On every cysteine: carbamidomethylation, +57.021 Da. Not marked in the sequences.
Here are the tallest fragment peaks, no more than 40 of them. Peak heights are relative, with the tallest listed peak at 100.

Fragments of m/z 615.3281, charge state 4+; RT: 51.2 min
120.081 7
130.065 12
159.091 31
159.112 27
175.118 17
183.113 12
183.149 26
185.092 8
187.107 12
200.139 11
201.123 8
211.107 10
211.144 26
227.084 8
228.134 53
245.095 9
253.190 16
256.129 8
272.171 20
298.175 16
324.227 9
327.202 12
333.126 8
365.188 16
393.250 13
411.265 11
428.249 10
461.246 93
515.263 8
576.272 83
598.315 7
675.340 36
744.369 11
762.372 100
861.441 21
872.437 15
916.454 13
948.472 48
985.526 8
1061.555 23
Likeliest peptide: LNVTSTWNLASPLLSVSVDGTQR
Estimated confidence: very strong, 99%
Mods: none | Molecular formula: C107H176N30O36 | Calculated mass: 2457.2864 Da | Precursor mass error: -1.2 ppm | Bond coverage: 12 of 22 | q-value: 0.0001 | Source protein: Propionyl-CoA carboxylase alpha chain, mitochondrial (PCCA, P05165) | Species: Homo sapiens | Measured neutral mass: 2457.283 Da | Order taken from the database: L1-N2, S5-N8, L9-L13, G20-Q22
Labelled peaks: 175.118 [y1]; 461.246 [y4]; 576.272 [y5]; 675.340 [y6]; 762.372 [y7]; 861.441 [y8]; 948.472 [y9]; 1061.555 [y10]; 228.134 [b2]; 327.202 [b3]; 428.249 [b4]; 916.454 [b8]; 211.107 [b2-17]; 598.315 [b6-18]; 200.139 [a2]; 159.112 [int. SV-28]; 183.113 [int. VT-18]; 183.149 [int. PL-28]; 185.092 [int. SP]; 187.107 [int. SV]; 201.123 [int. VT]; 211.144 [int. PL]; 256.129 [int. ASP]; 298.175 [int. SPL]; 324.227 [int. PLL]; 515.263 [int. TWNL]; 159.091 [immonium W]

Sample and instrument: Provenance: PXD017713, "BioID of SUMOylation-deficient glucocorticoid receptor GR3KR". Sample: Homo sapiens. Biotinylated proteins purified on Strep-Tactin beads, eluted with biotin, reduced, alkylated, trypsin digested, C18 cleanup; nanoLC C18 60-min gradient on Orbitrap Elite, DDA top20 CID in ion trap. Proteins were subjected to digestion with trypsin. Acquisition details: instrument LTQ Orbitrap Elite, fragmentation HCD.